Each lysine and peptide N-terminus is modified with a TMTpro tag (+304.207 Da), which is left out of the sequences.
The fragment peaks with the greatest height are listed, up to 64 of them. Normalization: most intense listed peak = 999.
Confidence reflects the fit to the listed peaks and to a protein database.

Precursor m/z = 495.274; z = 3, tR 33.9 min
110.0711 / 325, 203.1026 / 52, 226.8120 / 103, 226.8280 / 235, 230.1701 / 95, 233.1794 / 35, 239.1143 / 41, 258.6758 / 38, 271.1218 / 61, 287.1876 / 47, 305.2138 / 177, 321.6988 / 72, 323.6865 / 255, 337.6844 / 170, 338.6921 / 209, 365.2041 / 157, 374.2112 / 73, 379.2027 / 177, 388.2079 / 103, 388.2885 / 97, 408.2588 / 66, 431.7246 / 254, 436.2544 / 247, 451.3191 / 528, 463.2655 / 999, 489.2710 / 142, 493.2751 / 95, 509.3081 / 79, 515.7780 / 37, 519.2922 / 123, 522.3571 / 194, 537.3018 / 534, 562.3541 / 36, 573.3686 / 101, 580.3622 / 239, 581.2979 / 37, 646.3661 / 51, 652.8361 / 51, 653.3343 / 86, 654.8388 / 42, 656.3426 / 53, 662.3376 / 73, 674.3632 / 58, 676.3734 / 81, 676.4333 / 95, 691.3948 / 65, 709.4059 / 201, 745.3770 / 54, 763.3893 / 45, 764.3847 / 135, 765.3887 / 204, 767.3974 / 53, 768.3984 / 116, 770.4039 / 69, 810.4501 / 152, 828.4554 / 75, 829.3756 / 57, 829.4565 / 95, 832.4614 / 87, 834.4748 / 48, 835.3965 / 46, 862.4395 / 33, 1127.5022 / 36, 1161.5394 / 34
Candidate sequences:
1. MTHTEEK	99%
Modifications: only the fixed ones; Elemental formula: C51[13C]14H108N12[15N]4O20S; Calculated mass: 1482.7998 Da; Intensity explained: 42%; Bond coverage: 6 of 6; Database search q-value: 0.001; Protein: HPt domain-containing protein (Bd2662, Q6MJV6); Position in protein: 1-7; Neutral mass: 1482.800 Da; Stretches of unproven order: none
Marked peaks: {"537.3018": "b2", "451.3191": "y1", "110.0711": "imm(H)", "436.2544": "b1", "580.3622": "y2", "709.4059": "y3", "305.2138": "whole tag", "379.2027": "b4-18^2", "337.6844": "b3^2", "810.4501": "y4", "489.2710": "p-18^3", "519.2922": "b2-18", "388.2079": "b4^2", "509.3081": "a2", "408.2588": "a1", "691.3948": "y3-18", "674.3632": "b3", "646.3661": "a3", "239.1143": "internal-TH", "515.7780": "y6-18^2", "562.3541": "y2-18"}

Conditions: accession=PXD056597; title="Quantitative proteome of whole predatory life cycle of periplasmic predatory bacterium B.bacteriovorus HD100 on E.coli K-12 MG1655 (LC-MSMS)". This sample is of Bdellovibrio bacteriovorus HD100 origin. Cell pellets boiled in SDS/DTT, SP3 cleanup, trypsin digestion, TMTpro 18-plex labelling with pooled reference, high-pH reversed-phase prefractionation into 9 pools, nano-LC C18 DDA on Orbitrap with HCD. Sample conditions: strain: HD100 and K-12 MG1655; material: cell pellet; genotype: wild type; medium: Ca/HEPES buffer. The digesting enzyme was trypsin. Data were collected on Orbitrap Fusion Lumos.